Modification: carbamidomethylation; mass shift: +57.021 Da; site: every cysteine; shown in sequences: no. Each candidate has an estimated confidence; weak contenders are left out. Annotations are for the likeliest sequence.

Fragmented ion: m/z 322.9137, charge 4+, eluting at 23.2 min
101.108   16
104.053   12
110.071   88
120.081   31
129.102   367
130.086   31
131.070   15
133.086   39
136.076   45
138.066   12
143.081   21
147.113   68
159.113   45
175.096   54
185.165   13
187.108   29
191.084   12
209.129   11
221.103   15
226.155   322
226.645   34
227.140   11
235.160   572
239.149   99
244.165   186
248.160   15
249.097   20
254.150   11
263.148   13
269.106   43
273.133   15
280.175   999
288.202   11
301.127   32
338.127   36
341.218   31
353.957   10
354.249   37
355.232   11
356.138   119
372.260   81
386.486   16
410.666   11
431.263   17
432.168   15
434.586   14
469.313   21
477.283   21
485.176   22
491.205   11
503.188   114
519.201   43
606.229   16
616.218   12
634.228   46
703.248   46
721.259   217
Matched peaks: 147.113 -> y1 +K; 244.165 -> y2 +P; 372.260 -> y3 +K; 469.313 -> y4 +P; 235.160 -> y4²⁺; 187.108 -> b2 +VS; 410.666 -> b7²⁺; 129.102 -> y1-H2O; 130.086 -> y1-NH3; 226.155 -> y2-H2O; 227.140 -> y2-NH3; 354.249 -> y3-H2O; 355.232 -> y3-NH3; 226.645 -> y4-NH3²⁺; 159.113 -> a2; 338.127 -> int SMH-H2O; 356.138 -> int SMH; 432.168 -> int MHY; 503.188 -> int HYSD; 519.201 -> int SMHY; 101.108 -> K immonium; 104.053 -> M immonium; 110.071 -> H immonium; 136.076 -> Y immonium
Rank 1: VSMHYSDPKPK
Probability correct: 0.99
Intensity explained: 54%

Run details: organism=Homo sapiens. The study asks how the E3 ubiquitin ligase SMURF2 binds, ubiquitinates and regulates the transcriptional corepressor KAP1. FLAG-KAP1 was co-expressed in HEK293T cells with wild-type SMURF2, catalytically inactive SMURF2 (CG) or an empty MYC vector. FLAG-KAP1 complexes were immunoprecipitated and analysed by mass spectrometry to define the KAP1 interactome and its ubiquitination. Recorded for this sample: strain: HEK293T; material: cells; genotype: FLAG-KAP1 overexpression. Digest: trypsin. The instrument was Q Exactive, and the fragmentation method was HCD.